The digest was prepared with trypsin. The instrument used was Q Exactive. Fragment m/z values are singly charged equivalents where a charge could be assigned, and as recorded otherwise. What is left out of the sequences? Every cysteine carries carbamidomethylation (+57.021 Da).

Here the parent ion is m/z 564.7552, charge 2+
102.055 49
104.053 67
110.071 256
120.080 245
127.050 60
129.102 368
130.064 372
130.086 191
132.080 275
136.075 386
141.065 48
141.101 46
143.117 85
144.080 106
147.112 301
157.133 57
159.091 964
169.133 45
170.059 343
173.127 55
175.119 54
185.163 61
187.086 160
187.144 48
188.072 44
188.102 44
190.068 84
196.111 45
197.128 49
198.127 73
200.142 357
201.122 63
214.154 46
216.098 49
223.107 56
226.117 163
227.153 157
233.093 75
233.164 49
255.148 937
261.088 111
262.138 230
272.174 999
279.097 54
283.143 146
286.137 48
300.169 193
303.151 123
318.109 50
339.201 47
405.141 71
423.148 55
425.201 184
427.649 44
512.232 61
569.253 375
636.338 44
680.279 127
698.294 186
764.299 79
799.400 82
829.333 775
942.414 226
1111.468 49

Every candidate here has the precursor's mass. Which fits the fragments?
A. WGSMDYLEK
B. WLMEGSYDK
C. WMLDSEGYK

Answer: B
b and y ion matches: 2 for A, 9 for B and 3 for C.

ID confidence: 0.99
Annotated peaks: 147.11 -> y1 | 262.14 -> y2 | 425.20 -> y3 | 512.23 -> y4 | 569.25 -> y5 | 698.29 -> y6 | 829.33 -> y7 | 942.41 -> y8 | 300.17 -> b2 | 129.10 -> y1-H2O | 130.09 -> y1-NH3 | 680.28 -> y6-H2O | 272.17 -> a2 | 233.09 -> internal ME-CO | 261.09 -> internal ME | 279.10 -> internal YD | 318.11 -> internal MEG | 405.14 -> internal MEGS | 423.15 -> internal GSYD | 102.06 -> imm(E) | 104.05 -> imm(M) | 136.08 -> imm(Y) | 159.09 -> imm(W)